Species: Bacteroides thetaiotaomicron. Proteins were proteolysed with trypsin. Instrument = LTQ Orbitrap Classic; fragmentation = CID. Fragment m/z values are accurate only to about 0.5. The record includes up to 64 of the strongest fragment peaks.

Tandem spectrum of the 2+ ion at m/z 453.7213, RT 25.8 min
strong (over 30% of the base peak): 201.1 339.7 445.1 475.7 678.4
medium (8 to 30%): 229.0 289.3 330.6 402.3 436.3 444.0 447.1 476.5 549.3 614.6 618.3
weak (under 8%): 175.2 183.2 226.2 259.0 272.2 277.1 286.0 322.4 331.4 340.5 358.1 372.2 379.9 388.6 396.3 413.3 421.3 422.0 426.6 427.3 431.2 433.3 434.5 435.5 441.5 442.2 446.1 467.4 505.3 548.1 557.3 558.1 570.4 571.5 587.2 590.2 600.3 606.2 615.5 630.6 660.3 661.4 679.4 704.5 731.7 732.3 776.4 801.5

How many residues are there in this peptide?
Peptide length = 7 residues.

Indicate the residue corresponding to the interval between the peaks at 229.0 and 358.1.
Between the peaks lies a gap of 129.1, matching glutamate (E), for which the residue mass is 129.0.

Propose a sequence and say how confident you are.
DIEM(+15.99)INR
Chance of being right: 99%

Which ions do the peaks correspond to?
678.4  y5
445.1  parent-H2O 2+
201.1  a2
339.7  y5 2+
549.3  y4
289.3  y2
229.0  b2
618.3  b5
402.3  y3
505.3  b4
175.2  y1
732.3  b6
358.1  b3
661.4  y5-NH3
660.3  y5-H2O
396.3  y6 2+
272.2  y2-NH3
679.4  y5 isotope

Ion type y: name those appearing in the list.
y1, y2, y3, y4, y5 and y6.

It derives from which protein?
Ribulose-phosphate 3-epimerase (rpe, A0A139JTB4), residues 21 to 27.

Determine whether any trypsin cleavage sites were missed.
None were missed.

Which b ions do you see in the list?
b2, b3, b4, b5 and b6.